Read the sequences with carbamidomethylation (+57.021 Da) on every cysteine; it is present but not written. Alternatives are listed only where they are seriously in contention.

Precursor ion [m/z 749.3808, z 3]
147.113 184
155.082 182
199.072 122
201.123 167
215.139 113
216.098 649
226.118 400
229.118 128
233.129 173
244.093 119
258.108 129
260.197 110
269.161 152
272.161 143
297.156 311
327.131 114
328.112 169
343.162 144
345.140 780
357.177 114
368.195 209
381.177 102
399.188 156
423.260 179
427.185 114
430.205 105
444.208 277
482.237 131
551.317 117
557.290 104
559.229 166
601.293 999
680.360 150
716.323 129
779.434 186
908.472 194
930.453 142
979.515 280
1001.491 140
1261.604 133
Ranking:
1. TNEVLPGAAANTQAEVEQYIK 99%
Monoisotopic mass: 2245.1226 Da
Precursor error: -0.9 ppm
Explained intensity: 68%
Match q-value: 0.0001
Protein: Oxygen-dependent choline dehydrogenase (MMYC01_203429, A0A175W912)
Residues: 570-590
Observed mass: 2245.121 Da
Peak labels: {"147.113": "y1", "155.082": "internal PG", "199.072": "b2-17", "201.123": "internal EV-28", "216.098": "b2", "226.118": "internal PGA", "229.118": "internal EV", "244.093": "internal NE", "258.108": "internal EQ", "260.197": "y2", "297.156": "internal PGAA", "327.131": "b3-18", "328.112": "b3-17", "343.162": "internal NEV", "345.140": "b3", "357.177": "internal VEQ", "368.195": "internal PGAAA", "423.260": "y3", "427.185": "b4-17", "444.208": "b4", "482.237": "internal PGAAAN", "551.317": "y4", "557.290": "b5", "680.360": "y5", "779.434": "y6", "908.472": "y7", "979.515": "y8"}
Further peaks fit a co-eluting peptide: CNLGNPANFPYATIDPEEAR (3+, m/z 750.35): b5 559.229, y5 601.293, y6 716.323, y8 930.453, y9 1001.491, y11 1261.604

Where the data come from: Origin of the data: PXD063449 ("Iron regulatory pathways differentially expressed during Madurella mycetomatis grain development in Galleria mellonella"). Sample source (organism): Madurella mycetomatis. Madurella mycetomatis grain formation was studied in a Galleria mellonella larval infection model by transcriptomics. Experimental condition: strain: MM55; material: mycelia; treatment: iron limitation; time: 7 days; medium: iron-deplete yeast nitrogen base with glucose and glutamine, pH 6.5; extract: SDS lysate, FASP tryptic digest. Cleaved with trypsin. How were the spectra acquired? On Q Exactive, using HCD.